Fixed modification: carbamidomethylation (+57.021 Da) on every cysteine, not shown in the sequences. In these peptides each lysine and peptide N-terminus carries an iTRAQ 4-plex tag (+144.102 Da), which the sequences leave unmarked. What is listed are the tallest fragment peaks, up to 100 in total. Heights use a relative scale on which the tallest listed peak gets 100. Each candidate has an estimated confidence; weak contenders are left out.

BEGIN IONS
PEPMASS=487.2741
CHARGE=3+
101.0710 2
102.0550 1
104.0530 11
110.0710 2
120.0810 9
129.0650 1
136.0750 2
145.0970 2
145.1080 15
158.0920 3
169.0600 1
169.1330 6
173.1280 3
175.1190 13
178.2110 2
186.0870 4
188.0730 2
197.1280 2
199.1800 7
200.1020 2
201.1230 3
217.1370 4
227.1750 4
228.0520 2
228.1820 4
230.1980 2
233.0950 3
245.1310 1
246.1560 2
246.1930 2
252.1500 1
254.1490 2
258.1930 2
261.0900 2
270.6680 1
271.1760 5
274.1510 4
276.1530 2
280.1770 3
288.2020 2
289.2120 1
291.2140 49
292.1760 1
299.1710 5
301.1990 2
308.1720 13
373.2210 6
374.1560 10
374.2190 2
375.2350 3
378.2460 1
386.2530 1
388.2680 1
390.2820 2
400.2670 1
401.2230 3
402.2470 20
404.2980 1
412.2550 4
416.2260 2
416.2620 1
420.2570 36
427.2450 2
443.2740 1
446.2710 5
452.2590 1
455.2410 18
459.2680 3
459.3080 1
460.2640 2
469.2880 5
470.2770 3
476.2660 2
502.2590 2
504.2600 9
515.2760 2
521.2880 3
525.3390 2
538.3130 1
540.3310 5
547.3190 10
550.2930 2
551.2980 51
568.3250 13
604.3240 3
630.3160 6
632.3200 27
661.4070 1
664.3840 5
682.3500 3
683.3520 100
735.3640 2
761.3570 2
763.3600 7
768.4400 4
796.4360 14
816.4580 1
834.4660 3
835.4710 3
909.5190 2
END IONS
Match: YFIDLLMEK
Probability: 99%
Modified residues: only the fixed ones; Molecular formula: C64[13C]6H110N12[15N]2O17S; Calculated mass: 1458.8036 Da; Mass error: -2.1 ppm; Cleavages seen: 8 of 8; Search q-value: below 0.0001; Species: Mus musculus; Measured neutral mass: 1458.800 Da; Order not shown by the fragments: none
Labelled peaks: 102.0550: imm. E; 104.0530: imm. M; 120.0810: imm. F; 136.0750: imm. Y; 145.1080: tag ion; 199.1800: int(LL-CO); 217.1370: int(LM-CO); 227.1750: int(LL); 233.0950: int(ME-CO); 245.1310: int(LM); 261.0900: int(ME); 276.1530: y3++; 280.1770: a1; 291.2140: y1; 308.1720: b1; 402.2470: y2-H2O; 420.2570: y2; 427.2450: a2; 455.2410: b2; 540.3310: a3; 551.2980: y3; 568.3250: b3; 664.3840: y4; 683.3520: b4; 768.4400: a5; 796.4360: b5; 909.5190: b6

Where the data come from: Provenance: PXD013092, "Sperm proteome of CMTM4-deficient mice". In terms of species, the sample is from Mus musculus. Recorded for this sample: material: sperm; itraq mix: Cmtm4 knockout and wild type. The enzyme used for digestion was trypsin. Tandem mass spectra were obtained on Q Exactive.